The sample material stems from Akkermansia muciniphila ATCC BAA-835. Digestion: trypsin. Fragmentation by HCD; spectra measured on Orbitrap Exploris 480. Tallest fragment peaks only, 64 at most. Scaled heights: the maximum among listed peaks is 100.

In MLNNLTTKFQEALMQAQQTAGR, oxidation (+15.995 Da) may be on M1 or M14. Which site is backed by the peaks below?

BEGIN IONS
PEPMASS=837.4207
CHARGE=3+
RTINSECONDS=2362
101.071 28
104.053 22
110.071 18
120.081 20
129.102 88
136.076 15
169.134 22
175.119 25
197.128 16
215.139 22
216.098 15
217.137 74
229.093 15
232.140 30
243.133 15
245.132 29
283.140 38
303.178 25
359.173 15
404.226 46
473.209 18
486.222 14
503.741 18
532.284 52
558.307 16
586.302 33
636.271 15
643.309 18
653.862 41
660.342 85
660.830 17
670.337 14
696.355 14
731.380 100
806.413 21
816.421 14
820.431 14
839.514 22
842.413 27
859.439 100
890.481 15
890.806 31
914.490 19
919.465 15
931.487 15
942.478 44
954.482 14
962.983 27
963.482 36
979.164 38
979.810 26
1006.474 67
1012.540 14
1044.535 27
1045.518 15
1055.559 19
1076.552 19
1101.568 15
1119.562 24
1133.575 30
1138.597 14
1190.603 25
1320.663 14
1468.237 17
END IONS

The fragment evidence, b5 at 586.302, y9 at 1006.474 and y20^2+ at 1133.575, agrees with M14 but not with M1. The modification is placed on M14, which gives MLNNLTTKFQEALM[Oxidation]QAQQTAGR.

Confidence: confident
Identified fragments:
  731.380 y7
  859.439 y8
  660.342 y6
  217.137 a2
  1006.474 y9
  532.284 y5
  404.226 y4
  942.478 y9-CH4SO
  963.482 y17^2+ isotope
  586.302 b5
  232.140 y2
  1133.575 y20^2+
  245.132 b2
  101.071 imm(Q)
  962.983 y17^2+
  842.413 y8-NH3
  303.178 y3
  1190.603 y11
  175.119 y1
  1119.562 y10
  215.139 int. LT
  104.053 imm(M)
  120.081 imm(F)
  1055.559 y10-CH4SO
  1076.552 y19^2+
  503.741 y9^2+
  660.830 b11^2+
  558.307 a5
  197.128 int. LT-H2O
  1101.568 y20-CH4SO^2+
  229.093 int. NN
  359.173 b3
  1320.663 b11
  696.355 b12^2+